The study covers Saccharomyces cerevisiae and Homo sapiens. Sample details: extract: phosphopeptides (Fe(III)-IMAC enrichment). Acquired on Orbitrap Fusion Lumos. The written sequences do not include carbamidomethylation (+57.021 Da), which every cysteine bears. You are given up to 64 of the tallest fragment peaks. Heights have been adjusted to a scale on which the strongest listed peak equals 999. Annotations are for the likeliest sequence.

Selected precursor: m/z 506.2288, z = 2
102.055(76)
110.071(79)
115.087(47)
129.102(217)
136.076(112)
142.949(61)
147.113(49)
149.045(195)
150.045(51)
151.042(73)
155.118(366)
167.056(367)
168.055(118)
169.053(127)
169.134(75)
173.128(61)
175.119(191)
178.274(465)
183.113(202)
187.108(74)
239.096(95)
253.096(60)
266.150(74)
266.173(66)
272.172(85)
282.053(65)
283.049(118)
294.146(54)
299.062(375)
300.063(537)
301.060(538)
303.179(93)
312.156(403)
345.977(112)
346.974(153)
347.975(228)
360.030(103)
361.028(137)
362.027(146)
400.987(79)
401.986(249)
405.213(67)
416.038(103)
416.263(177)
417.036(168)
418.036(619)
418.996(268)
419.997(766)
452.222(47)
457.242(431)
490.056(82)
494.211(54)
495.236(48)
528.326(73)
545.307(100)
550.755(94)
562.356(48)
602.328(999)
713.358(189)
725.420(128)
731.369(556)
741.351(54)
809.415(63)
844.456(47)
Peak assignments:
* 175.12 = y1
* 303.18 = y2
* 416.26 = y3
* 545.31 = y4
* 602.33 = y5
* 731.37 = y6
* 844.46 = y7
* 713.36 = y6-H2O
* 183.11 = b2-H3PO4
* 312.16 = b3-H3PO4
* 253.10 = a2
* 457.24 = precursor-H3PO4^2+
* 102.06 = E immonium
Possible sequences:
#1 S(+79.97)LEGELQR (0.99)
Molecular formula: C38H67N12O18P
Monoisotopic mass: 1010.4434 Da
Neutral mass: 1010.443 Da
Order not fixed by the main ion series: none